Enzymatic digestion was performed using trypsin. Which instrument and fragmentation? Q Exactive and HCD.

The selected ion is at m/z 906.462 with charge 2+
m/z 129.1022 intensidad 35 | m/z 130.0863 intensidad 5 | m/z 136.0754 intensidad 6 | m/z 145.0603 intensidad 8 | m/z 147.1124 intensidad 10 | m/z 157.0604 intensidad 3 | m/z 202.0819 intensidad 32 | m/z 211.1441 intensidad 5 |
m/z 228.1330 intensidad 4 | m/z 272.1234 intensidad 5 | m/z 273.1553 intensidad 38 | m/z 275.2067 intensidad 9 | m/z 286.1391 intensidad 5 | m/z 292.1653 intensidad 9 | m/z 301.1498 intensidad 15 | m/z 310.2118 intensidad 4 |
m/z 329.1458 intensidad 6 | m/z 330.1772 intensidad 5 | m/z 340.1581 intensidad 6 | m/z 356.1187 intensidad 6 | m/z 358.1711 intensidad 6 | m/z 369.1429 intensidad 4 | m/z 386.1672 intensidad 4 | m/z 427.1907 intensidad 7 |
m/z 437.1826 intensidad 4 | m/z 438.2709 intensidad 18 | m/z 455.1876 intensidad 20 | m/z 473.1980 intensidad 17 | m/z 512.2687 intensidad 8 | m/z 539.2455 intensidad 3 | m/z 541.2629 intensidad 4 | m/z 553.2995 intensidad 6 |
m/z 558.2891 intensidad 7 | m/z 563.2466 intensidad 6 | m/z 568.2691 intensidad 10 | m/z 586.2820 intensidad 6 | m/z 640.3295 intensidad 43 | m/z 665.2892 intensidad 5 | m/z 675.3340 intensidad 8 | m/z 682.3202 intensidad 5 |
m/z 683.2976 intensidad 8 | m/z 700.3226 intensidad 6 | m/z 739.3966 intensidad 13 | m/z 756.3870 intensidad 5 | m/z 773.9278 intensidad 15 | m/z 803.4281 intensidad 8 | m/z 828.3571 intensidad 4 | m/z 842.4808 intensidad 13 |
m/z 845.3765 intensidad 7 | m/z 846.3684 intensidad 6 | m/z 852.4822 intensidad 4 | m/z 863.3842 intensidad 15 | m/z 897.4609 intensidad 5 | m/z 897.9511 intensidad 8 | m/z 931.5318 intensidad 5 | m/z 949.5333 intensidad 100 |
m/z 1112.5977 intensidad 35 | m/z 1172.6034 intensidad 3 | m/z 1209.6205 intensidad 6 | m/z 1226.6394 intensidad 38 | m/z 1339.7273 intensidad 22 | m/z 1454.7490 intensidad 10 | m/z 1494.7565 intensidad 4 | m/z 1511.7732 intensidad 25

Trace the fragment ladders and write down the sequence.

Taking the precursor at m/z 906.462 with its charge of 2+, we get a neutral mass of 1810.909 Da.

We read the y series from the C-terminus, starting from water plus a proton (19.018):
y1 147.1124: +128.0946 = K
y2 275.2067: +128.0943 = K
y3 438.2709: +163.0642 = Y
y4 553.2995: +115.0286 = D
y5 640.3295: +87.0300 = S
y6 739.3966: +99.0671 = V
y7 852.4822: +113.0856 = L/I
y8 949.5333: +97.0511 = P
y9 1112.5977: +163.0644 = Y
y10 1226.6394: +114.0417 = N
y11 1339.7273: +113.0879 = L/I
y12 1454.7490: +115.0217 = D
y13 1511.7732: +57.0242 = G
Going from the last y ion to the whole peptide (MH+): 300.14 = an open gap

b ions: N-terminus first, starting mass one proton (1.007):
b2 145.0603: +144.0530 = possibly G + S
b3 202.0819: +57.0216 = G
b4 301.1498: +99.0679 = V
b5 358.1711: +57.0213 = G
b6 473.1980: +115.0269 = D
b7 586.2820: +113.0840 = L/I
b8 700.3226: +114.0406 = N
b9 863.3842: +163.0616 = Y

From these steps alone: [144.0530 Da]GVGDLNYPLVSDYKK. I and L are not distinguished.

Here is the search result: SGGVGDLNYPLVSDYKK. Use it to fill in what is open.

Gap 144.0530 -> SG (144.053)
Whole peptide: calculated 1810.910 Da, measured 1810.909.

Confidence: very high, 99%
Peaks accounted for: y8 = 949.5333; y5 = 640.3295; a4 = 273.1553; y10 = 1226.6394; y1-H2O = 129.1022; y9 = 1112.5977; b3 = 202.0819; y13 = 1511.7732; y11 = 1339.7273; b6-H2O = 455.1876; y3 = 438.2709; b6 = 473.1980; b4 = 301.1498; b9 = 863.3842; y6 = 739.3966; y12 = 1454.7490; y1 = 147.1124; b7-H2O = 568.2691; y2 = 275.2067; internal YK = 292.1653; internal PLVSDY = 675.3340; b8-NH3 = 683.2976; internal PLVSD = 512.2687; b2 = 145.0603; precursor-NH3^2+ = 897.9511; a7 = 558.2891; b9-H2O = 845.3765; b8 = 700.3226; y4 = 553.2995; b5 = 358.1711; b7 = 586.2820; b5-H2O = 340.1581; b9-NH3 = 846.3684; internal GVGD = 329.1458; y10-NH3 = 1209.6205; Imm-Y = 136.0754; y13^2+ = 756.3870; internal PL = 211.1441; y1-NH3 = 130.0863; internal VGD = 272.1234; precursor-H2O^2+ = 897.4609; internal GDL = 286.1391; a5 = 330.1772; b8-H2O = 682.3202; internal LN = 228.1330; internal PLV = 310.2118; y13-NH3 = 1494.7565; y7 = 852.4822